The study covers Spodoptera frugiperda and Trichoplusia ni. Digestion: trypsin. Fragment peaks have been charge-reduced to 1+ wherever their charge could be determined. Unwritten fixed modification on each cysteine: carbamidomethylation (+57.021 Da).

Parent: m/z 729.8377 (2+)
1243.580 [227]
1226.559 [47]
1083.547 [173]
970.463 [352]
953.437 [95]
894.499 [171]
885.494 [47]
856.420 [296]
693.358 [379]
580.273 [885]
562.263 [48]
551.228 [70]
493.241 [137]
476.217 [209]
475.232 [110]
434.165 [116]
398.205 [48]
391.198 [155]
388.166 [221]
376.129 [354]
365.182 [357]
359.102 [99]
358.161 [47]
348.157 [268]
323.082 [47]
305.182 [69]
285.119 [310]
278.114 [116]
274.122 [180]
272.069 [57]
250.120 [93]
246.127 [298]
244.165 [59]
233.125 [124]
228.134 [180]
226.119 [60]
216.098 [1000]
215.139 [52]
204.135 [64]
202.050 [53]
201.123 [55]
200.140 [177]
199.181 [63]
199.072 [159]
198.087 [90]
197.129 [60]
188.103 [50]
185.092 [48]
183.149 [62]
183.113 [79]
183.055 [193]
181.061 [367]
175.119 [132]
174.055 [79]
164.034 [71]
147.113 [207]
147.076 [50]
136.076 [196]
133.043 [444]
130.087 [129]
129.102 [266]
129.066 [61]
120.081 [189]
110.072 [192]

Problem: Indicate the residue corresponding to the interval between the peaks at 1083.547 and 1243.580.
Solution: The spacing of 160.033 matches cysteine (C) with carbamidomethylation, whose residue mass is 160.031.

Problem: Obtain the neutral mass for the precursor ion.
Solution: The value is 1457.661 Da, the product of (m/z − 1.00728) and 2.

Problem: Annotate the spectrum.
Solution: b2+ (216.098), y4+ (580.273), imm. C(cam) (133.043), y5+ (693.358), y2+ (365.182), b3+ (376.129), y7+ (970.463), CL-CO internal (246.127), y6+ (856.420), y2-NH3+ (348.157), y1-H2O+ (129.102), y9+ (1243.580), CLN internal (388.166), y3-NH3+ (476.217), y1+ (147.113), imm. Y (136.076), CL internal (274.122), LN internal (228.134), LN-CO internal (200.140), y8+ (1083.547), b2-NH3+ (199.072), LNY internal (391.198), y3+ (493.241), y1-NH3+ (130.087), NY internal (278.114), SQW(diox) internal (434.165), y3-H2O+ (475.232), b3-NH3+ (359.102), y7-NH3+ (953.437), NY-CO internal (250.120), b2-H2O+ (198.087), LS-H2O internal (183.113), CLNY internal (551.228), LS internal (201.123), a2+ (188.103), y4-H2O+ (562.263), y9-NH3+ (1226.559)

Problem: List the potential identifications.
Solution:
1. SQCLNYLSQW(diox)K (very likely, 90%)

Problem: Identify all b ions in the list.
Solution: b2 and b3.

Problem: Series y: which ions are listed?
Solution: y1, y2, y3, y4, y5, y6, y7, y8 and y9.